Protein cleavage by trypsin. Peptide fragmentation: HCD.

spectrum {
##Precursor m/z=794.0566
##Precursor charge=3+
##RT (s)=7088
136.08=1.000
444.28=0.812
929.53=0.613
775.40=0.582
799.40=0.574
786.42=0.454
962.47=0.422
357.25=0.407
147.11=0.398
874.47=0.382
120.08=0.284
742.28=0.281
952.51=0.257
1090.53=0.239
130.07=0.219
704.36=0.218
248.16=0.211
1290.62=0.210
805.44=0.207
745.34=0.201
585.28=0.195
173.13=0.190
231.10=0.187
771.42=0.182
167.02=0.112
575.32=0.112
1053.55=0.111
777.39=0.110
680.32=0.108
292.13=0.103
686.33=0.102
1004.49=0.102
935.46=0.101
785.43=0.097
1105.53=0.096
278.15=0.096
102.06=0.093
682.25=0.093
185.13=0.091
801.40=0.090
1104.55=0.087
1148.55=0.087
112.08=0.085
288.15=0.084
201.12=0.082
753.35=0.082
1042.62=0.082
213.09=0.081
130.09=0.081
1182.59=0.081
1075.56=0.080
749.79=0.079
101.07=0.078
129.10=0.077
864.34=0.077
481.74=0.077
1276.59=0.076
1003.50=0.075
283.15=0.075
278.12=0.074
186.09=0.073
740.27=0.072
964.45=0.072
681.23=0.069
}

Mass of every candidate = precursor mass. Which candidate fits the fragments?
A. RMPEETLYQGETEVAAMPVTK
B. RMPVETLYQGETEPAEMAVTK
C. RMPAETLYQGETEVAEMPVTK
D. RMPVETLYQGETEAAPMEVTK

C fits best. Ion types: b and y; matched: 6 for A, 3 for B, 18 for C and 5 for D.

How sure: 0.99
Explained peaks:
101.07,immonium Q
102.06,immonium E
129.10,y1-18
130.09,y1-17
136.08,immonium Y
147.11,y1
173.13,internal VT-28
186.09,internal QG
201.12,internal VT
213.09,internal ET-18
231.10,internal ET
248.16,y2
288.15,b2
292.13,internal YQ
444.28,y4
481.74,b8^2
575.32,y5
585.28,b5
680.32,b12-18^2
686.33,b6
704.36,y6
745.34,b13-17^2
771.42,a7
775.40,y7
799.40,b7
874.47,y8
962.47,b8
1003.50,y9
1090.53,b9
1104.55,y10
1276.59,b11
1290.62,y12